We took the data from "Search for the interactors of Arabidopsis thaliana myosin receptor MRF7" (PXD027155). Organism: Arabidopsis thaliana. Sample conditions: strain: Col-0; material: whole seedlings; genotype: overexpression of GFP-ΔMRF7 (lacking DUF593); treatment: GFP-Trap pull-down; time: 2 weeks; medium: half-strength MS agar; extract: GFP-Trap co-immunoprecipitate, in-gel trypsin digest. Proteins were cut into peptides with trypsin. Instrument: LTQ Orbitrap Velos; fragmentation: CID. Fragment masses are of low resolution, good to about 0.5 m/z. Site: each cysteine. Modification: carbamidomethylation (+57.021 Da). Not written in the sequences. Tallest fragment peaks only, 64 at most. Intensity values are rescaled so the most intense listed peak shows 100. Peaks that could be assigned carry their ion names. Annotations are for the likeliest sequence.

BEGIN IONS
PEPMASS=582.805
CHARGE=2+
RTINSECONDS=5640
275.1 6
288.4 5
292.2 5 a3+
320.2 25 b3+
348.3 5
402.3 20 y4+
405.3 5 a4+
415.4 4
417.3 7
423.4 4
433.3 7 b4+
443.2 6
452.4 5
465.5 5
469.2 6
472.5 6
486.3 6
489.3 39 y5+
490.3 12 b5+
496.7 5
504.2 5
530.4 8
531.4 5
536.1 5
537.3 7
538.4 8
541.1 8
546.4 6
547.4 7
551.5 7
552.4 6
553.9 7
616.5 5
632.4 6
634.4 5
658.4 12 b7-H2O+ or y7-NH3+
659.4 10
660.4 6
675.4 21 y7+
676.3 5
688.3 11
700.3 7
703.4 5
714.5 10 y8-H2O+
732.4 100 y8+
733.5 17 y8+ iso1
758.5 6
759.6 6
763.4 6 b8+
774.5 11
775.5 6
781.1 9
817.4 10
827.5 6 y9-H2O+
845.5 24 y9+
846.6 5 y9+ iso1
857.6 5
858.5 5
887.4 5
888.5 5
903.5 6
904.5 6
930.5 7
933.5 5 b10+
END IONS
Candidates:
- DGFLGSVSGLGR, probability 99%
Elemental formula: C50H81N15O17
Explained intensity: 52%
Bonds covered: 6 of 11
Order not shown by the fragments: D1-F3, S6-V7, G9-L10, G11-R12